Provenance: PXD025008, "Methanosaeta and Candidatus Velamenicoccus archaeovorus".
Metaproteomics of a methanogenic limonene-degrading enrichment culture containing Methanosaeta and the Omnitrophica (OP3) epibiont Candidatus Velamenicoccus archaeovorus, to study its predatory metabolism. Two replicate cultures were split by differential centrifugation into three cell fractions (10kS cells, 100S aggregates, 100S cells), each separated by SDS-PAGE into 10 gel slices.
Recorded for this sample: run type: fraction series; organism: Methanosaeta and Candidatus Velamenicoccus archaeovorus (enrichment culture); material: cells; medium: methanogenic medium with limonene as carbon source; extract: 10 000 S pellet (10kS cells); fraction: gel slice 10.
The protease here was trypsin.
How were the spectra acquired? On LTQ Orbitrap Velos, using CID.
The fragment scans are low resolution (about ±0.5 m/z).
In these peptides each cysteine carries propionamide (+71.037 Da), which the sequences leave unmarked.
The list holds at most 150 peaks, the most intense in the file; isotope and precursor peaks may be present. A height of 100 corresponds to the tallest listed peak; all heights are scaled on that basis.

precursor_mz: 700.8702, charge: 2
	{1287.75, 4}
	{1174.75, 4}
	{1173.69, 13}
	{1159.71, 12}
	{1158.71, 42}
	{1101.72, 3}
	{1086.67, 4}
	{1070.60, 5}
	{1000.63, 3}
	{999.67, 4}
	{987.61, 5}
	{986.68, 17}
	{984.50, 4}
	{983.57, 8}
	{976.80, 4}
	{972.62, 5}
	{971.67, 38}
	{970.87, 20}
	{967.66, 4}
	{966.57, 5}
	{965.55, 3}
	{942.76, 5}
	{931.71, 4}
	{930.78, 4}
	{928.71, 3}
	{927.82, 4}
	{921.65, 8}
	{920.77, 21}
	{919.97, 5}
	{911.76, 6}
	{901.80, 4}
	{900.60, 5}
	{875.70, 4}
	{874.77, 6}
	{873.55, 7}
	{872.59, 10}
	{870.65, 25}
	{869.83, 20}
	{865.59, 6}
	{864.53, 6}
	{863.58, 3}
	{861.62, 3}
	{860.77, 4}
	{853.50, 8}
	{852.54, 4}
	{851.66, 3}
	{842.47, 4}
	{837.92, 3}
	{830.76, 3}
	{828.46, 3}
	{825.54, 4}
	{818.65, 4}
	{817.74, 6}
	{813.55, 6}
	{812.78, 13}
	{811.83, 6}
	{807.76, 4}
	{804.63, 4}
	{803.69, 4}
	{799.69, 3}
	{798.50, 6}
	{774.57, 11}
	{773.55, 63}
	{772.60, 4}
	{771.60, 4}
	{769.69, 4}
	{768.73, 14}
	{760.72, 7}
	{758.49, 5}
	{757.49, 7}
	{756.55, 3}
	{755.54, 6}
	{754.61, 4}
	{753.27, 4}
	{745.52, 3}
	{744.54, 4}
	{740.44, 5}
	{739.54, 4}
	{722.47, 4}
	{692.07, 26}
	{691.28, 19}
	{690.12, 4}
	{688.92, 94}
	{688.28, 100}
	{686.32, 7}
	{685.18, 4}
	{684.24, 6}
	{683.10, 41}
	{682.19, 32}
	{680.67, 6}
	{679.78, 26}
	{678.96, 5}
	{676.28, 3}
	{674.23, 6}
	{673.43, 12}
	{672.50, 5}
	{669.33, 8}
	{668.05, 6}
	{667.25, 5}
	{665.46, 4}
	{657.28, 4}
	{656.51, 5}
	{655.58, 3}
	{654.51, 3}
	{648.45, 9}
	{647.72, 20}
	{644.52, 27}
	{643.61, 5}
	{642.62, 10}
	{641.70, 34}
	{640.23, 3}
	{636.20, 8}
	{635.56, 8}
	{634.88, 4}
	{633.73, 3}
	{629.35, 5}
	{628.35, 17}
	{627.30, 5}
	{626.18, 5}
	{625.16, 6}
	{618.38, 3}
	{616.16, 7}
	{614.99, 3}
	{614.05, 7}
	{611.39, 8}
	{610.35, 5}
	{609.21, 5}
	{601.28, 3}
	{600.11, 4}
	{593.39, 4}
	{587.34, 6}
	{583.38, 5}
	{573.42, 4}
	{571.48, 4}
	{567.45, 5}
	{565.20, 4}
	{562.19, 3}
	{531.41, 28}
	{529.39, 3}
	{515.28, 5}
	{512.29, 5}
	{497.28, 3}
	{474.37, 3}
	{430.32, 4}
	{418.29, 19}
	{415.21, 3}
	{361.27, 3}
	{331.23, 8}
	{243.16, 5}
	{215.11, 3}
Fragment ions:
y3 331.23
y4 418.29
y5 531.41
y6 644.52
y7 773.55
y8 872.59
y9 986.68
y10 1101.72
y11 1158.71
y12 1287.75
b2 243.16
b4 415.21
b5 529.39
b6 628.35
b7 757.49
b8 870.65
b9 983.57
b10 1070.60
y7-H2O 755.54
y12-H2O++ 635.56
b5-NH3 512.29
b6-NH3 611.39
b7-NH3 740.44
b8-H2O 852.54
b8-NH3 853.50
b9-H2O 965.55
b9-NH3 966.57
parent-H2O++ 692.07
b6 iso1 629.35
y7 iso1 774.57
y8 iso1 873.55
b9-NH3 iso1 967.66
b9 iso1 984.50
y9 iso1 987.61
y11 iso1 1159.71
Top hit: IEGDNVEILSGVR [0.99]
Explained intensity: 30% | Cleavages seen: 10 of 12 | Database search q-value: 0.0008 | Order not shown by the fragments: G11-R13